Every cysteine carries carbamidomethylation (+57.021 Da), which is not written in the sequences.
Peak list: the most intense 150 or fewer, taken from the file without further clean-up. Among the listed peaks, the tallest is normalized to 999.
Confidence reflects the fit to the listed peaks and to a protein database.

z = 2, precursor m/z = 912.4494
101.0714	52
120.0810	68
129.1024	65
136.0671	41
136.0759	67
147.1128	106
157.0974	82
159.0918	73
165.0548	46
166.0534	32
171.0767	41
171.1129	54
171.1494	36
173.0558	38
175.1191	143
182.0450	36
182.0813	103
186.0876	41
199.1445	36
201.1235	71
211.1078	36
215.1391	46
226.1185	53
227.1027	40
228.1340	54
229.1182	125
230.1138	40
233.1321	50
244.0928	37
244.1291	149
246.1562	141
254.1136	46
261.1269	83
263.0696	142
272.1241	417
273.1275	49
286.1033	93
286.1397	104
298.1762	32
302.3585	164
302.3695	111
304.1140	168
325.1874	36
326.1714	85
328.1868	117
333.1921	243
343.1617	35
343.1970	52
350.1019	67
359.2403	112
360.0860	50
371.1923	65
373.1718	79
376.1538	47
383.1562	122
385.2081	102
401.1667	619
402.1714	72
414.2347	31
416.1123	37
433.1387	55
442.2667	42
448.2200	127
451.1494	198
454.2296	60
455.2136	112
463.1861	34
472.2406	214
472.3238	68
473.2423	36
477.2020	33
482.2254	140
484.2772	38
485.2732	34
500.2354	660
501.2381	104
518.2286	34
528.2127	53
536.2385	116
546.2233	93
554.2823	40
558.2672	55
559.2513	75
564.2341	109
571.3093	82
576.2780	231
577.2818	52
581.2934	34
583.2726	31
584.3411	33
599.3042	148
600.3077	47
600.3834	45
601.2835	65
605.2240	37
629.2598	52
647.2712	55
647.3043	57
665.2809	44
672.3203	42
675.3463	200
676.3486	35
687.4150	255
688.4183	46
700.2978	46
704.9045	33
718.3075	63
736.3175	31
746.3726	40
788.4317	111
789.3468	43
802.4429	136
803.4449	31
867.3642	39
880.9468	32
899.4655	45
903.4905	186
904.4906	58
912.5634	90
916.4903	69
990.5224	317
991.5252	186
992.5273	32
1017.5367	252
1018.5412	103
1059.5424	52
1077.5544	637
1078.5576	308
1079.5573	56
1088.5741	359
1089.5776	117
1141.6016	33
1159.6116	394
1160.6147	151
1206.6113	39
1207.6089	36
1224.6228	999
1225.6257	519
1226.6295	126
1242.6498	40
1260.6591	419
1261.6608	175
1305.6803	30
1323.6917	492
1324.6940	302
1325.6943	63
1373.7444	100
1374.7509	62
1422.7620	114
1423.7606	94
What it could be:
* TSDM(+15.99)LTAATQLVQDWK 0.99
Calculated monoisotopic mass: 1822.8771 Da; Cleavages seen: 13 of 15; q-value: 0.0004; Neutral mass: 1822.884 Da; Stretches of unproven order: T1-D3
Peak assignments: y11 at 1260.6591, y10 at 1159.6116, y9 at 1088.5741, y8 at 1017.5367, y2 at 333.1921, y4 at 576.2780, y5 at 675.3463, b4 at 451.1494, y11 M+1 at 1261.6608, b3 at 304.1140, y10 M+1 at 1160.6147, int TAA at 244.1291, y3 at 448.2200, y9 M+1 at 1089.5776, a5 at 536.2385, y6 at 788.4317, b5 at 564.2341, y1 at 147.1128, y8 M+1 at 1018.5412, y12 at 1373.7444, b5-H2O at 546.2233, b3-H2O at 286.1033, y10-H2O++ at 571.3093, y4-NH3 at 559.2513, immonium W at 159.0918, y7 at 916.4903, int SDM(+15.99) at 350.1019, b6-CH4SO at 601.2835, y1-H2O at 129.1024, b7-H2O at 718.3075, y12 M+1 at 1374.7509, y4-H2O at 558.2672, b6-H2O at 647.2712, b4-H2O at 433.1387, int TAA-H2O at 226.1185, immonium Q at 101.0714, int TQL at 343.1970, y4 M+1 at 577.2818, int DM(+15.99)L at 376.1538, y7-NH3 at 899.4655, b6 at 665.2809, b8-H2O at 789.3468, int TQLV at 442.2667, b7-CH4SO at 672.3203, b2-H2O at 171.0767, y11-H2O at 1242.6498, int TQL-H2O at 325.1874, y5 M+1 at 676.3486, int VQD at 343.1617, int SDM(+15.99)L at 463.1861, y10-H2O at 1141.6016, int DM(+15.99)LT at 477.2020, b7 at 736.3175, int ATQL at 414.2347
Probably co-isolated: DGVEVVFSSTDSQLLAR, 2+, precursor 911.96. Ions: b2 at 173.0558, y1 at 175.1191, y2 at 246.1562, b3 at 272.1241, y3 at 359.2403, b4 at 401.1667, y4 at 472.3238, b5 at 500.2354, b6 at 599.3042, y5 at 600.3834, y6 at 687.4150, b7 at 746.3726, y7 at 802.4429, y8 at 903.4905, y9 at 990.5224, y10 at 1077.5544, y11 at 1224.6228, y12 at 1323.6917, y13 at 1422.7620

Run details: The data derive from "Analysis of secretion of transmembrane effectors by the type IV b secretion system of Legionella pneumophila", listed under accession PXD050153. Sample: Legionella pneumophila. Proteolytic enzyme: trypsin. The spectra come from Q Exactive, and fragmentation was by HCD.